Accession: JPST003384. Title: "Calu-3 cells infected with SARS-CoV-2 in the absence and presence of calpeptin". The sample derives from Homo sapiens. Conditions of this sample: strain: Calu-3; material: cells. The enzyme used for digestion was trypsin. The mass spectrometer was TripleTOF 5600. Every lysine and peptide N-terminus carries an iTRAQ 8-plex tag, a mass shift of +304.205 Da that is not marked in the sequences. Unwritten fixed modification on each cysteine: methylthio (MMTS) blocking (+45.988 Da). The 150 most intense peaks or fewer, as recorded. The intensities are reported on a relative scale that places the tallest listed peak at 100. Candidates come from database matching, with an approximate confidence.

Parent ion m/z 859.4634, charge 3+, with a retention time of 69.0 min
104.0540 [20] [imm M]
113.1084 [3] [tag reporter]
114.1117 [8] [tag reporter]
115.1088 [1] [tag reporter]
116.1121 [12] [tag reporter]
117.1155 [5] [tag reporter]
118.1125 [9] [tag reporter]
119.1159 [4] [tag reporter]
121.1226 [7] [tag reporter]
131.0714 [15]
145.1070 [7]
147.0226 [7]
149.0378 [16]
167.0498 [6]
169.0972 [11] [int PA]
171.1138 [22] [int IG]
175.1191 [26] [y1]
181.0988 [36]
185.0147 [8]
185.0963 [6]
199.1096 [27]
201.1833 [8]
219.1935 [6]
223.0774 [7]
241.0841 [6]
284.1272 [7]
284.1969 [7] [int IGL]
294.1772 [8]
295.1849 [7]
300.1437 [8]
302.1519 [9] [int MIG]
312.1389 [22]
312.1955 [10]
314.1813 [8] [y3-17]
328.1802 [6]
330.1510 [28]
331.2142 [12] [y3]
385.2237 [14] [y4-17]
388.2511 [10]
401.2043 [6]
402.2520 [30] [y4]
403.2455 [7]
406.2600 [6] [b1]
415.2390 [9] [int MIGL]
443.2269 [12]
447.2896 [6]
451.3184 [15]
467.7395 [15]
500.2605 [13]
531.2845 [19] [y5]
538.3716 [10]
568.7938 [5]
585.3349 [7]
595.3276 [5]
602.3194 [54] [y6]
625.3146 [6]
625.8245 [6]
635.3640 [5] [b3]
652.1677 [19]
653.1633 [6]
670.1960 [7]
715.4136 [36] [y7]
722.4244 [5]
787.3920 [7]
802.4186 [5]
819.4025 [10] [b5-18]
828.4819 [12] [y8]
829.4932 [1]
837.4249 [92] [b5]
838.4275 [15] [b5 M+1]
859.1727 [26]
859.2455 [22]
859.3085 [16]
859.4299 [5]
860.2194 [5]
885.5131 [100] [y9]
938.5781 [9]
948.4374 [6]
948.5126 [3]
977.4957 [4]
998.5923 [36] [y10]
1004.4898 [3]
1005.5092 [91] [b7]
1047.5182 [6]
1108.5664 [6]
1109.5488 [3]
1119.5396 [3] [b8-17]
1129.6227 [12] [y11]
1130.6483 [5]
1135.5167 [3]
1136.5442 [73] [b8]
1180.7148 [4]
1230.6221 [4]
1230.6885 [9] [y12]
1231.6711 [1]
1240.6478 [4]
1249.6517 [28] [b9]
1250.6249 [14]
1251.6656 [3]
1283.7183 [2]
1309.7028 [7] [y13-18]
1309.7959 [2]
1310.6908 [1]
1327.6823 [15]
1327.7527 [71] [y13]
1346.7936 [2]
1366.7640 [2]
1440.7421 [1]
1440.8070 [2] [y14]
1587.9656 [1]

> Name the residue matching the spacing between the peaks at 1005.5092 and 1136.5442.
They sit 131.0350 apart, and that matches methionine (M) (residue mass 131.0405).

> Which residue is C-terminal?
R, arginine.

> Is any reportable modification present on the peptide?
No reportable modification.

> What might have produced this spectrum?
TQTSDPAMLPTMIGLLAEAGVR
Probability correct: 99%
Also possible: none in contention

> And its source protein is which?
D-3-phosphoglycerate dehydrogenase (PHGDH, O43175), residues 470 to 491.

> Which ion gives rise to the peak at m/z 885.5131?
m/z 885.5131 is due to y9, that is, the last 9 residues (GLLAEAGVR), charge 1+.